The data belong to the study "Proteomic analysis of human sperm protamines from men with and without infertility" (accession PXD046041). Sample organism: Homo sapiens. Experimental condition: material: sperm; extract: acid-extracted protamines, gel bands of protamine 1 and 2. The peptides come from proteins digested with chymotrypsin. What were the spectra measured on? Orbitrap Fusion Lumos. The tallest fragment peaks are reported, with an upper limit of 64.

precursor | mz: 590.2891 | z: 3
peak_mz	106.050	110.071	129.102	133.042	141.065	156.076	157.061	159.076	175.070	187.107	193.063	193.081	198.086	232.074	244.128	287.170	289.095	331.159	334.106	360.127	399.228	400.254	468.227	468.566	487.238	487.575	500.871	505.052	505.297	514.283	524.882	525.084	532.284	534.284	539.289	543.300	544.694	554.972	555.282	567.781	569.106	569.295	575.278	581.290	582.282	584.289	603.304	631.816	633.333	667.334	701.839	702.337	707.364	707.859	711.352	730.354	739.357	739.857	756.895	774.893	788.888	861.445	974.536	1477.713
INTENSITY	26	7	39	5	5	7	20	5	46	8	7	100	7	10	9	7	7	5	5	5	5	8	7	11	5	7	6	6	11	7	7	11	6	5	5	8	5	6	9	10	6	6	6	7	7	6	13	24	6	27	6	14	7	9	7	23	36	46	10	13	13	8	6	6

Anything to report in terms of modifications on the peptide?
Yes. What should be reported: oxidation on M8 and carbamidomethylation on C10.

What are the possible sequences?
GTKIKDAM[Oxidation]IC[Carbamidomethyl]AGASGVSS, confident

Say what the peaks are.
y1	106.050
immonium C(cam)	133.042
b2-H2O	141.065
b2	159.076
y2-H2O	175.070
int VS	187.107
y2	193.081
int C[Carbamidomethyl]A	232.074
int KD	244.128
b3	287.170
int C[Carbamidomethyl]AG	289.095
y4-H2O	331.159
int DAM[Oxidation]	334.106
b4	400.254
b10++	567.781
p-H2O+++	584.289
b11++	603.304
b12++	631.816
b13++	667.334
b14-H2O++	701.839
b14-NH3++	702.337
b15-H2O++	730.354
b15++	739.357
b15++ M+1	739.857
b16++	788.888
b8	861.445
b9	974.536
b15	1477.713

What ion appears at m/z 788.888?
m/z 788.888 = b16++; the first 16 residues (GTKIKDAMICAGASGV), charge 2+.